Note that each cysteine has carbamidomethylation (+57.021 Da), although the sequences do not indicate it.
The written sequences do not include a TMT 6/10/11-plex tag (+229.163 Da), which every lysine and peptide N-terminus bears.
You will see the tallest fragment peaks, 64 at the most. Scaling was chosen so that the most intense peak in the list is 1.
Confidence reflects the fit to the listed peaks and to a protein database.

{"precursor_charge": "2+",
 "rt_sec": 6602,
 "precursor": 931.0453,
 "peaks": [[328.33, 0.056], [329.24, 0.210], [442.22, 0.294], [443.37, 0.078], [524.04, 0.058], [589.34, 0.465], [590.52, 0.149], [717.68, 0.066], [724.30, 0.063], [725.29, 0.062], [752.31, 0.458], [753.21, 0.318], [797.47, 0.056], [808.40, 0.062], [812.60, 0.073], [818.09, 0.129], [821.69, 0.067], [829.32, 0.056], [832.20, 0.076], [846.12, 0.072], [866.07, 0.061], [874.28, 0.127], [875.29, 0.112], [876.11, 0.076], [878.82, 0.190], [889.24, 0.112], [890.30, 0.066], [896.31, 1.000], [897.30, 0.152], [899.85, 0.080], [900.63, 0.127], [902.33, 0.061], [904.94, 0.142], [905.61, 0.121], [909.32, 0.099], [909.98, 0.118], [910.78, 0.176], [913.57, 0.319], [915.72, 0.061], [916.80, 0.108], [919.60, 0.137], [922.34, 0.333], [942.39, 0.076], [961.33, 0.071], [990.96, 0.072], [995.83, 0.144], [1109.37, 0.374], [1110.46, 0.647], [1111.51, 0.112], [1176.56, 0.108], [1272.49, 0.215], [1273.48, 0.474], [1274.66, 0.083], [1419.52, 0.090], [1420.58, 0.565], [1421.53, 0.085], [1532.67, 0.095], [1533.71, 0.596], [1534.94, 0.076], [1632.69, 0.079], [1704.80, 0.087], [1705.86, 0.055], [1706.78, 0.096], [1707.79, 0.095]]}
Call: VLFYPTLLYTVFR
Reliability: 90%
Modifications: only the fixed ones | Molecular formula: C91[13C]4H142N17[15N]O20 | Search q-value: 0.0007 | From protein: Phosphatidylglycerophosphatase and protein-tyrosine phosphatase 1 (Ptpmt1, Q66GT5) | Protein positions: 14-26 | Measured neutral mass: 1860.076 Da
Assignments: b1 = 329.24, b2 = 442.22, b2 isotope = 443.37, b3 = 589.34, b3 isotope = 590.52, a4 = 724.30, b4 = 752.31, precursor-H2O++ = 922.34, y9 = 1109.37, b8 = 1176.56, y10 = 1272.49, y11 = 1419.52, y12 = 1532.67

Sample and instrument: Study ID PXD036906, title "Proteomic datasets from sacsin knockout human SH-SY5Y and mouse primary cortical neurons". Organism: Mus musculus. Protease: trypsin. Peptide fragmentation: CID. MS2 resolution: low (0.5 m/z tolerance).